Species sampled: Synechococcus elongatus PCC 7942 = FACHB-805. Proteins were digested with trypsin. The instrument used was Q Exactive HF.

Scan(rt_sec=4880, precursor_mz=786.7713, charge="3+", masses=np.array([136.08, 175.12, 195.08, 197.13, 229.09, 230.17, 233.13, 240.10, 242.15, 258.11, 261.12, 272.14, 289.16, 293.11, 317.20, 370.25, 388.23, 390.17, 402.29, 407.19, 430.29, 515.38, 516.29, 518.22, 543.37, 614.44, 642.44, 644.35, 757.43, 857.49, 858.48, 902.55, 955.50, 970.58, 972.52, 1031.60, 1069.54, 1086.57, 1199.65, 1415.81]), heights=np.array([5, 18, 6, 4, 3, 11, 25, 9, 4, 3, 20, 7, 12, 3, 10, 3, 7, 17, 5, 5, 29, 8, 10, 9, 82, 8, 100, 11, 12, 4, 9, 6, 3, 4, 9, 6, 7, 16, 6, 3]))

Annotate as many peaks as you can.
Y immonium at 136.08; y1 at 175.12; VP internal at 197.13; NN internal at 229.09; tag ion at 230.17; PY-CO internal at 233.13; EQ-H2O internal at 240.10; QL internal at 242.15; EQ internal at 258.11; PY internal at 261.12; y2-NH3 at 272.14; y2 at 289.16; YE internal at 293.11; b1 at 317.20; y3 at 388.23; PYE internal at 390.17; a2 at 402.29; b2 at 430.29; a3 at 515.38; y4 at 516.29; PYEQ internal at 518.22; b3 at 543.37; a4 at 614.44; b4 at 642.44; y5 at 644.35; y6 at 757.43; y7 at 858.48; b6 at 902.55; y8-NH3 at 955.50; y8 at 972.52; b7 at 1031.60; y9-NH3 at 1069.54; y9 at 1086.57; y10 at 1199.65

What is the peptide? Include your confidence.
[TMT6plex]-SLLVPYEQLNNTLQQVNR
Match probability: 0.99
Also possible: none

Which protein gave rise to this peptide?
Phycobilisome rod linker polypeptide (Synpcc7942_1050, Q31PD9), residues 259 to 276 (shared; other genes: 1).

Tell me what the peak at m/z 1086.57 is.
m/z 1086.57: y9, the last 9 residues (NNTLQQVNR), charge 1+.